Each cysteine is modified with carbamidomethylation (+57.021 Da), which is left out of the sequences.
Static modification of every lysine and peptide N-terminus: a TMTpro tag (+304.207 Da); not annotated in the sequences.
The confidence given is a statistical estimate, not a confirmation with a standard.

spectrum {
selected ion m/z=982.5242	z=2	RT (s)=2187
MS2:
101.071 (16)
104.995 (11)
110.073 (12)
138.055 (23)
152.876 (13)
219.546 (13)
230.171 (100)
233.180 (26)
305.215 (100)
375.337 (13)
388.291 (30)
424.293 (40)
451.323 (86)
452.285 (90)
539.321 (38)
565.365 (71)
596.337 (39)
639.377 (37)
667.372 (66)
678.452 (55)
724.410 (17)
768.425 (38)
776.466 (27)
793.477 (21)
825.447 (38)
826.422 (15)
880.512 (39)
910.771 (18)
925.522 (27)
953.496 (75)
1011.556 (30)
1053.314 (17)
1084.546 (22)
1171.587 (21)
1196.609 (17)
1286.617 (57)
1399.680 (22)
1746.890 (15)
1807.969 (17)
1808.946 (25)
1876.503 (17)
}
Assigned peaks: {"101.07": "imm. Q", "305.22": "whole tag", "424.29": "a1", "451.32": "y1", "452.29": "b1", "539.32": "b2", "565.37": "y2", "596.34": "b3", "667.37": "b4", "678.45": "y3", "768.43": "b5", "776.47": "y4-NH3", "793.48": "y4", "825.45": "b6", "880.51": "y5", "953.50": "b7", "1011.56": "y6", "1084.55": "b8", "1171.59": "b9", "1286.62": "b10", "1399.68": "b11"}
Leading candidate: FSGATGQMSDLNK (0.99)
Molecular formula: C72[13C]14H140N18[15N]4O27S
Precursor error: +0.4 ppm
Intensity explained: 68%
Backbone bonds with an ion: 12 of 12
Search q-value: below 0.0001
Source protein: Phosphatidylinositol 4-kinase alpha (Pi4ka, E9Q3L2)
Protein positions: 1162-1174
Residues whose order the peaks leave open: none

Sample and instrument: The origin of the sample is Mus musculus. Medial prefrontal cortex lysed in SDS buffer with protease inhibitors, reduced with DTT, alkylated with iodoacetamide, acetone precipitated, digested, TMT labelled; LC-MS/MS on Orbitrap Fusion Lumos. Experimental condition: material: medial prefrontal cortex. Proteins were digested with trypsin. The instrument used was Orbitrap Fusion Lumos.